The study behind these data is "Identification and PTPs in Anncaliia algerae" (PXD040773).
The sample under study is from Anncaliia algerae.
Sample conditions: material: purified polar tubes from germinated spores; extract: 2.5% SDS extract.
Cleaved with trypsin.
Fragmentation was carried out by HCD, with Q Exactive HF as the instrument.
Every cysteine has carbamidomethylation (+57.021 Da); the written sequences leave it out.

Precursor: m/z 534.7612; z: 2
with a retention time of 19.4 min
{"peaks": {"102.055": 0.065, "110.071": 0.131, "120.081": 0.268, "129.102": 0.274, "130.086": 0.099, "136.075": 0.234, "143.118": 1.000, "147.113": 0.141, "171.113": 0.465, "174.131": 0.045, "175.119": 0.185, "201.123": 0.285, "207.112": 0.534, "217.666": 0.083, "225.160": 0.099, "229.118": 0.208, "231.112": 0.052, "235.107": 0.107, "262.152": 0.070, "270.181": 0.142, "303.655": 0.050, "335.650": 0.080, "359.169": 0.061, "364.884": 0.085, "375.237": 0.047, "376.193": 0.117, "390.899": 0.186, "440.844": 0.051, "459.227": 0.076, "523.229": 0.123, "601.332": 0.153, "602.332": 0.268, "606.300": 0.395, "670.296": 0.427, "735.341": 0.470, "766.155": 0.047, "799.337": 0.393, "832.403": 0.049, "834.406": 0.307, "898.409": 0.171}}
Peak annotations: 143.118 a2; 735.341 y6-CH4SO; 171.113 b2; 670.296 y5; 606.300 y5-CH4SO; 799.337 y6; 834.406 y7-CH4SO; 201.123 internal VE-CO; 120.081 immonium F; 229.118 internal VE; 175.119 y1; 898.409 y7; 270.181 b3; 523.229 y4; 376.193 y3; 335.650 y5++; 459.227 y4-CH4SO; 262.152 y2; 102.055 immonium E; 359.169 y3-NH3; 303.655 y5-CH4SO++
Candidates:
#1 GIVEFM(+15.99)NSR (99%)
PTMs: oxidation on M6
Formula: C45H73N13O15S
Monoisotopic mass: 1067.5070 Da
Error: +0.8 ppm
Bonds covered: 7 of 8
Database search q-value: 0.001
Neutral mass: 1067.508 Da